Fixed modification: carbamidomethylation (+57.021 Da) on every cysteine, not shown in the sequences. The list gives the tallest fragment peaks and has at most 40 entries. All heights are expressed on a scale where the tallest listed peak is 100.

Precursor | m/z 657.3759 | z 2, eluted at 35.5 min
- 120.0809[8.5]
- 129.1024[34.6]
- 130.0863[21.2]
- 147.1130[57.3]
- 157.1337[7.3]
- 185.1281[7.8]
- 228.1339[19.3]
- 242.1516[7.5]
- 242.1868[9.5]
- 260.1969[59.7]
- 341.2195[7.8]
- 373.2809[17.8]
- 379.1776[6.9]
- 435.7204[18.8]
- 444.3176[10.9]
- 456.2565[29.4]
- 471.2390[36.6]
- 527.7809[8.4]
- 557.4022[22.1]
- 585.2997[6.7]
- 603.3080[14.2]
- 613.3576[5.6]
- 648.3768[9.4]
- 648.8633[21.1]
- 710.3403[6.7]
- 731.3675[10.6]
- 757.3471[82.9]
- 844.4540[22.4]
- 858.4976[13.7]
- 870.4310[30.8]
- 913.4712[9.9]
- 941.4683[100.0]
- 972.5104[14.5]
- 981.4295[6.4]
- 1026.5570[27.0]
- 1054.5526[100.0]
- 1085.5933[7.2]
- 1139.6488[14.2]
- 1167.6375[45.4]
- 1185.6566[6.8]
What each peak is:
- 147.1130: y1 +K
- 260.1969: y2 +L
- 373.2809: y3 +L
- 444.3176: y4 +A
- 557.4022: y5 +I
- 858.4976: y8 +EGD
- 456.2565: b4
- 585.2997: b5 +E
- 757.3471: b7 +GD
- 379.1776: b7(2+)
- 870.4310: b8 +I
- 435.7204: b8(2+)
- 941.4683: b9 +A
- 471.2390: b9(2+)
- 1054.5526: b10 +L
- 527.7809: b10(2+)
- 1167.6375: b11 +L
- 129.1024: y1-H2O
- 130.0863: y1-NH3
- 242.1868: y2-H2O
- 913.4712: a9
- 1026.5570: a10
- 1139.6488: a11
- 648.8633: parent-NH3(2+)
- 157.1337: internal AL-CO
- 185.1281: internal AL
Top hit: RALDEGDIALLK
ID confidence: 99%
Modified residues: none
Molecular formula: C57H100N16O19
Cleavages seen: 7 of 11
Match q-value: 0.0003
Cleavage: one end was not made by the enzyme

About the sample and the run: Conditions of this sample: run type: standard; material: synthetic tryptic peptide pool. Acquired on Orbitrap Fusion ETD with HCD. Source: synthetic peptides.